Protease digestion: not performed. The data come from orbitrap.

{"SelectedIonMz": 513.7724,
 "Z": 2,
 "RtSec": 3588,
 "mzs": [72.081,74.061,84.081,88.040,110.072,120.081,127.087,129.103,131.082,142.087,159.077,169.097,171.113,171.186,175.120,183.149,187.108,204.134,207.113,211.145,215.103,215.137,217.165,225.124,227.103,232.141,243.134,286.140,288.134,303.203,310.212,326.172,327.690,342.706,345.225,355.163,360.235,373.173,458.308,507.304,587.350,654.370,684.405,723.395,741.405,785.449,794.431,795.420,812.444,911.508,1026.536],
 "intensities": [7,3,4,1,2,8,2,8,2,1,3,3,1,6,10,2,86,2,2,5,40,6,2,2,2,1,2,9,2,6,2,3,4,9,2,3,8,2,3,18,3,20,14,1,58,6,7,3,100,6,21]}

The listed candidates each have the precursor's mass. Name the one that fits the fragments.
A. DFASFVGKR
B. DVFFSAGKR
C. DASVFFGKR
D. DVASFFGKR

DVASFFGKR, option D. Number of matched b and y ions: 3 for A, 5 for B, 7 for C and 11 for D.

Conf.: very high, 99%
Ions assigned: 812.444 [y7]; 187.108 [a2]; 741.405 [y6]; 215.103 [b2]; 1026.536 [precursor]; 654.370 [y5]; 507.304 [y4]; 175.120 [y1]; 286.140 [b3]; 120.081 [immonium F]; 360.235 [y3]; 794.431 [y7-18]; 72.081 [immonium V]; 911.508 [y8]; 84.081 [immonium K-17]; 327.690 [y5^2]; 159.077 [internal AS]; 795.420 [y7-17]; 355.163 [b4-18]; 373.173 [b4]; 131.082 [internal AS-28]; 88.040 [a1]; 171.113 [internal VA]; 723.395 [y6-18]